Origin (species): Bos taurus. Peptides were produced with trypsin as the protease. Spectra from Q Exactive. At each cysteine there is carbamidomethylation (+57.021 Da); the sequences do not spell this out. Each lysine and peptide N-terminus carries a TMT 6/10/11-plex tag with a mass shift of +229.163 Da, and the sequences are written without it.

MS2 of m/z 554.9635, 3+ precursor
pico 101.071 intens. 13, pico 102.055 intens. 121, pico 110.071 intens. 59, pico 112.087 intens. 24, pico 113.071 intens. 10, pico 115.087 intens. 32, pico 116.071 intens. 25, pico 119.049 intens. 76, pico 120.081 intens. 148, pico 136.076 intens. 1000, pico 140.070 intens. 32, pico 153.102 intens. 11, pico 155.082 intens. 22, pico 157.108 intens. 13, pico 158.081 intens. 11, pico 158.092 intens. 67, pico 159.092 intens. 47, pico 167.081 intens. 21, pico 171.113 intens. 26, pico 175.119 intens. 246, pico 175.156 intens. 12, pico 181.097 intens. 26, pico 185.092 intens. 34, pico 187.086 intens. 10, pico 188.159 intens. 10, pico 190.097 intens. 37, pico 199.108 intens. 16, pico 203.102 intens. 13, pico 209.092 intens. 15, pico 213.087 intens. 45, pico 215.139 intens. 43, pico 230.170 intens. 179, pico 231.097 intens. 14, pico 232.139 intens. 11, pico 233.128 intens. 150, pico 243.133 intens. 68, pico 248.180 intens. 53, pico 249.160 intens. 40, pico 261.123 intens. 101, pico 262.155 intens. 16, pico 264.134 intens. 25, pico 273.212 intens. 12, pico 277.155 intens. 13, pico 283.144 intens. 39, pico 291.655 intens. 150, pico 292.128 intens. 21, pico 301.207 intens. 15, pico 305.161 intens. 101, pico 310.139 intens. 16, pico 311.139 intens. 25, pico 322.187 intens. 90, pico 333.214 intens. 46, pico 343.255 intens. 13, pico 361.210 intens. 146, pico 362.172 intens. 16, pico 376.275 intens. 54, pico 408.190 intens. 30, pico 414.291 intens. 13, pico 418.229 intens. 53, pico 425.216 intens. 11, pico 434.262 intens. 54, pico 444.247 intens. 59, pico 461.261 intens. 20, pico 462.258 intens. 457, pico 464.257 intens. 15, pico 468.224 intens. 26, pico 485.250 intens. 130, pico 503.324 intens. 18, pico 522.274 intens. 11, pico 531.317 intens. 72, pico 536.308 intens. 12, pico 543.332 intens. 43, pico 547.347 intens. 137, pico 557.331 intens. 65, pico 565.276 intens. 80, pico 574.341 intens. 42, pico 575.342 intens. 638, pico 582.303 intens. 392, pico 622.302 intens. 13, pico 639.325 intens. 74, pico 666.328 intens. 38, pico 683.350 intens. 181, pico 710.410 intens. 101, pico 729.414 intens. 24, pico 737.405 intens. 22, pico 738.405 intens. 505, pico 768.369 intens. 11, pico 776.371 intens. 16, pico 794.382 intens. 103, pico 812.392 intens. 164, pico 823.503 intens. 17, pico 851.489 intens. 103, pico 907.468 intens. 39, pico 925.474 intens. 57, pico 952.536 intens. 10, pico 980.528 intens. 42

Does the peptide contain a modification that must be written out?
No.

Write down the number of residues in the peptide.
A total of 11 residues.

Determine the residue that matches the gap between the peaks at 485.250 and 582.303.
They sit 97.053 apart, and that matches proline (P) (residue mass 97.053).

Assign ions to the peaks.
y1 +R (175.119), y2 +F (322.187), y3 +Y (485.250), y4 +P (582.303), y4^2 (291.655), y5 +T (683.350), y6 +E (812.392), y7 +L (925.474), b1 +M (361.210), b2 +T (462.258), b3 +L (575.342), b4 +Y (738.405), b5 +L (851.489), b6 +E (980.528), y1-H2O (157.108), y1-NH3 (158.092), y2-NH3 (305.161), y3-NH3 (468.224), y4-NH3 (565.276), y4-NH3^2 (283.144), y5-NH3 (666.328), y6-H2O (794.382), y7-H2O (907.468), b2-H2O (444.247), b3-H2O (557.331), a1 (333.214), a2 (434.262), a3 (547.347), a4 (710.410), a6 (952.536), internal TP-CO (171.113), internal TP-H2O (181.097), internal TP (199.108), internal ET-CO (203.102), internal ET-H2O (213.087), internal TL (215.139), internal ET (231.097), internal PY-CO (233.128), internal LE (243.133), internal LY-CO (249.160), internal PY (261.123), internal LY (277.155), internal YF (311.139), internal TPY (362.172), internal PYF (408.190), immonium E (102.055), immonium R-NH3 (112.087), immonium F (120.081), immonium Y (136.076), intact tag (230.170)

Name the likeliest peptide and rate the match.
{"MTLYLETPYFR": 0.99}

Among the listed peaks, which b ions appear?
b1, b2, b3, b4, b5 and b6.

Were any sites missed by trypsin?
Missed sites: 0.